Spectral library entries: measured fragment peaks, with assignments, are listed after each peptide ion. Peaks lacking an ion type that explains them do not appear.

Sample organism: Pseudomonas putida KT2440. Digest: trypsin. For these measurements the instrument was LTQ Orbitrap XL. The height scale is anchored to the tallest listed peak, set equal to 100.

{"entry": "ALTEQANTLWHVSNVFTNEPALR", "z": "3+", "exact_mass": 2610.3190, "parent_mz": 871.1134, "msms": [[185.128,56,"b2+"],[231.097,22,"TE internal"],[268.164,13,"b3-H2O+"],[286.176,23,"b3+"],[397.212,6,"b4-H2O+"],[456.291,66,"y4+"],[699.381,25,"y6+"],[742.388,15,"y13++"],[800.427,66,"y7+"],[947.493,100,"y8+"],[999.510,23,"y17++"],[1035.034,46,"y18++"],[1090.543,29,"y19-NH3++"],[1099.047,15,"y19++"],[1099.551,26,"y19++ iso1"],[1160.600,7,"y10+"],[1163.588,16,"y20++"],[1214.112,28,"y21++"],[1214.605,52,"y21++ iso1"],[1247.640,78,"y11+"],[1346.702,31,"y12+"],[1483.768,30,"y13+"]]}
Posterior probability: 0.99